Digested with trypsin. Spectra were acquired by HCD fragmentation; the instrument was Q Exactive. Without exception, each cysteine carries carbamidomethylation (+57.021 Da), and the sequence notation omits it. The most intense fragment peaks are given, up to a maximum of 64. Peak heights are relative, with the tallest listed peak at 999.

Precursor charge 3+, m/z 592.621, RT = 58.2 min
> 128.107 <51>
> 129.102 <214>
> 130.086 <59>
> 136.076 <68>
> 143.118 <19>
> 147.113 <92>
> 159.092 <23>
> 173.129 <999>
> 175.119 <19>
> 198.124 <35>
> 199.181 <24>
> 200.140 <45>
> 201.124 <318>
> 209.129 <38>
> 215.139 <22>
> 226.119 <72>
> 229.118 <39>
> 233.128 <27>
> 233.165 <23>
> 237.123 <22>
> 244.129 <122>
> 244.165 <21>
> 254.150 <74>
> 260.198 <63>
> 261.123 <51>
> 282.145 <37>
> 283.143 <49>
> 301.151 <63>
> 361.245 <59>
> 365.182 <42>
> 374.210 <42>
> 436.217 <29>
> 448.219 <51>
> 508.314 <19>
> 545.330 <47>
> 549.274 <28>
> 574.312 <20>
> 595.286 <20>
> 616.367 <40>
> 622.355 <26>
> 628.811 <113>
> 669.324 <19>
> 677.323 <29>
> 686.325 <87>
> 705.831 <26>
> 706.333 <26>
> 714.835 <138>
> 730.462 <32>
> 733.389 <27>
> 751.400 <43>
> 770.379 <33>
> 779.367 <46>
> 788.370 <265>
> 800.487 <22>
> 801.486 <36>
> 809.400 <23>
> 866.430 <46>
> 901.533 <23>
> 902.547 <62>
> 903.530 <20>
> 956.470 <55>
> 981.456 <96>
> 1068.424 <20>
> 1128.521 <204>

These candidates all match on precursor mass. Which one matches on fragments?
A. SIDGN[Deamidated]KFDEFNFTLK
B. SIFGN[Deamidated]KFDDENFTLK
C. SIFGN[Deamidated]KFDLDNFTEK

SIFGN[Deamidated]KFDDENFTLK, listed as B.

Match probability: 0.99
Ions assigned:
y1 147.113
y2 260.198
y3 361.245
y4 508.314
y5 622.355
y6 751.400
y7 866.430
y8 981.456
y9 1128.521
y10++ 628.811
y11++ 686.325
y12++ 714.835
y13++ 788.370
b2 201.124
y1-H2O 129.102
y1-NH3 130.086
y6-H2O 733.389
y11-H2O++ 677.323
y12-H2O++ 705.831
y13-H2O++ 779.367
a2 173.129
int TL 215.139
int N[Deamidated]K 244.129
int GN[Deamidated]K 301.151
int FGN[Deamidated]K 448.219
y12-H2O++ 13C 706.333